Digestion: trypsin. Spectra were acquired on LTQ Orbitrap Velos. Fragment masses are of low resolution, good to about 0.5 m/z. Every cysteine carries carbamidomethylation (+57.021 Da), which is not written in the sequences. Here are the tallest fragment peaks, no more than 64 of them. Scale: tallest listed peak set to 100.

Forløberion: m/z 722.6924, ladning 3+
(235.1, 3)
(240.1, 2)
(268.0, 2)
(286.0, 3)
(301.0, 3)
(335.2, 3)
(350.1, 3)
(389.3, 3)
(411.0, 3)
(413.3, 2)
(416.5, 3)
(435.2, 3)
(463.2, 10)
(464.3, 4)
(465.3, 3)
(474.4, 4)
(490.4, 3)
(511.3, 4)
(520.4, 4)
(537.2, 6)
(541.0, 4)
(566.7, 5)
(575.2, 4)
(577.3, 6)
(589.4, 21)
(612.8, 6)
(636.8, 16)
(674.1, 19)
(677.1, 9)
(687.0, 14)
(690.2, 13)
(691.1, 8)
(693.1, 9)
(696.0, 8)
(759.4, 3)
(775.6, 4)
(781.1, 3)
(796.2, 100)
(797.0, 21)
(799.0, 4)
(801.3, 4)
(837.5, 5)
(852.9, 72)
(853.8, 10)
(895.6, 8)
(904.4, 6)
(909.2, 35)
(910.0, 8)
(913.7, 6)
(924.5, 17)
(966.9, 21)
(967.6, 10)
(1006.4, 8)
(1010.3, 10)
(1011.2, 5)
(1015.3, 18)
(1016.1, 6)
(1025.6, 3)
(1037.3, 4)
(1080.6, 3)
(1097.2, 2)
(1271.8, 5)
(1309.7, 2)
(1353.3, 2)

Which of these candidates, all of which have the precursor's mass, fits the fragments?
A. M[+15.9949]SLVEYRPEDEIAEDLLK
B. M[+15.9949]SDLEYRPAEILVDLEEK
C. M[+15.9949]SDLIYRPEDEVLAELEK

It is C, M[+15.9949]SDLIYRPEDEVLAELEK. b and y ions matched in the spectrum: 11 for A, 7 for B and 15 for C.

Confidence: secure, 99%
Annotation:
| m/z | ion |
|---|---|
| 389.3 | y3 |
| 589.4 | y5 |
| 1271.8 | y11 |
| 636.8 | y11++ |
| 796.2 | y13++ |
| 852.9 | y14++ |
| 909.2 | y15++ |
| 966.9 | y16++ |
| 1010.3 | y17++ |
| 674.1 | y17+++ |
| 235.1 | b2 |
| 350.1 | b3 |
| 463.2 | b4 |
| 895.6 | b7 |
| 464.3 | b4 isotope |